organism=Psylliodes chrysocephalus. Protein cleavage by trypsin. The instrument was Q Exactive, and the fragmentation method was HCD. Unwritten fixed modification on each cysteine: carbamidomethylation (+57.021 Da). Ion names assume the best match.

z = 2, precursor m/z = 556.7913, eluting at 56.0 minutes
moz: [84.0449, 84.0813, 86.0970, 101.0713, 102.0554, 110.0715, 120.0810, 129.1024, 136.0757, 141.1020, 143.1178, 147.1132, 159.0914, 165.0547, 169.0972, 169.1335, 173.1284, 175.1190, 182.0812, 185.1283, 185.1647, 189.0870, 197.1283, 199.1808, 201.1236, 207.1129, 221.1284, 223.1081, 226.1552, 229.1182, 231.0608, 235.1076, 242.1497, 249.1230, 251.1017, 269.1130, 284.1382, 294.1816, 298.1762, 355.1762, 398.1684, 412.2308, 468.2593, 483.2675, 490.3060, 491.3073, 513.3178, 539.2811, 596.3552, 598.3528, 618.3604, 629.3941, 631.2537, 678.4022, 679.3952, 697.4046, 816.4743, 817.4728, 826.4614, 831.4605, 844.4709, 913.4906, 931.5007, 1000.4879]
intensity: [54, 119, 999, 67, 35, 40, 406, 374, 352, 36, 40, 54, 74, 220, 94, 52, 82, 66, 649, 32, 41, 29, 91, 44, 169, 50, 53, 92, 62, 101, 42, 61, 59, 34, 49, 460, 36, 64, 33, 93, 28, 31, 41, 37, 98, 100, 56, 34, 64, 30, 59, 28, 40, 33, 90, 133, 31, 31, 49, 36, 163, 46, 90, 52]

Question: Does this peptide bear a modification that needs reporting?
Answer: No, nothing to report.

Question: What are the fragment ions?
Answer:
mz,ion
182.0812,y1
269.1130,y2
226.1552,b2
412.2308,b3
483.2675,b4
596.3552,b5
697.4046,b6
844.4709,b7
931.5007,b8
251.1017,y2-H2O
398.1684,y3-H2O
679.3952,b6-H2O
826.4614,b7-H2O
913.4906,b8-H2O
816.4743,a7
185.1283,int(AL)
207.1129,int(FS-CO)
221.1284,int(TF-CO)
235.1076,int(FS)
249.1230,int(TF)
284.1382,int(PW)
355.1762,int(PWA)
468.2593,int(PWAL)
84.0813,Imm-K-NH3
86.0970,Imm-L/I
120.0810,Imm-F
136.0757,Imm-Y
159.0914,Imm-W
817.4728,a7 isotope

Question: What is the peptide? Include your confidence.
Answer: KPWALTFSY (0.99)

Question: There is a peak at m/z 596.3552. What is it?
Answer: m/z: 596.3552 | Ion: b5 | Description: the first 5 residues (KPWAL), charge 1+

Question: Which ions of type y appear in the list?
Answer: y1 and y2.